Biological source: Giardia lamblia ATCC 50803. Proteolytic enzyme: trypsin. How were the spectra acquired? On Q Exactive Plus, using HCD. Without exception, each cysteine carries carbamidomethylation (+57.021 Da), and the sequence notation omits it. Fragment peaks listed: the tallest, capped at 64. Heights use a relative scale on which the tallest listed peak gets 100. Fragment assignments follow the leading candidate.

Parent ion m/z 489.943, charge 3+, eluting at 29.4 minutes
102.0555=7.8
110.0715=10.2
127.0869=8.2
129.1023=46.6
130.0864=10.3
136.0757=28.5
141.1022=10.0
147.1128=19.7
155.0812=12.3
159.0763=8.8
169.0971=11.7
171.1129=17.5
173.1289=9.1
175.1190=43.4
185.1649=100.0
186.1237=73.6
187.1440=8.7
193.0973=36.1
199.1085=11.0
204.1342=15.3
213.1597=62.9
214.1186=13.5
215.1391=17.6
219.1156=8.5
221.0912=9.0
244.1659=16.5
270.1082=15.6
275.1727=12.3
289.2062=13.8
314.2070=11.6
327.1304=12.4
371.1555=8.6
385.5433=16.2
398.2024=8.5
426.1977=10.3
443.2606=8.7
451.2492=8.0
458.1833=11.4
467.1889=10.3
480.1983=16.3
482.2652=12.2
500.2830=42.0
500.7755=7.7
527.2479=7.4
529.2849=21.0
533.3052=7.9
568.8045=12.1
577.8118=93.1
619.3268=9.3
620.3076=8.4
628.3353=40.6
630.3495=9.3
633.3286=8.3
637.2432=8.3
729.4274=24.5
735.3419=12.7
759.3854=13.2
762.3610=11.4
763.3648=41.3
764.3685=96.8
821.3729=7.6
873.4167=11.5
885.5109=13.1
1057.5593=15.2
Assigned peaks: y1 +K at 147.11 | y2 +G at 204.13 | y3 +A at 275.17 | y5 +PQ at 500.28 | y7 +TK at 729.43 | y9 +GV at 885.51 | y9++ at 443.26 | y10++ +D at 500.78 | y11 +G at 1057.56 | y11++ at 529.28 | y12++ +P at 577.81 | y12+++ at 385.54 | y13++ +T at 628.34 | b2 +VL at 213.16 | b3 +T at 314.21 | b11++ at 533.31 | y1-H2O at 129.10 | y1-NH3 at 130.09 | y2-H2O at 186.12 | y12-H2O++ at 568.80 | y13-H2O++ at 619.33 | a2 at 185.16 | PG-CO internal at 127.09 | PG internal at 155.08 | TP-CO internal at 171.11 | LT-CO internal at 187.14 | TP internal at 199.11 | LT internal at 215.14 | PGD internal at 270.11 | PGDG internal at 327.13 | TPGD internal at 371.16 | PGDGV internal at 426.20 | PGDGVT internal at 527.25
Ranking:
#1 VLTPGDGVTKPQAGK	50%
#2 VITPGDGVTKPQAGK	50%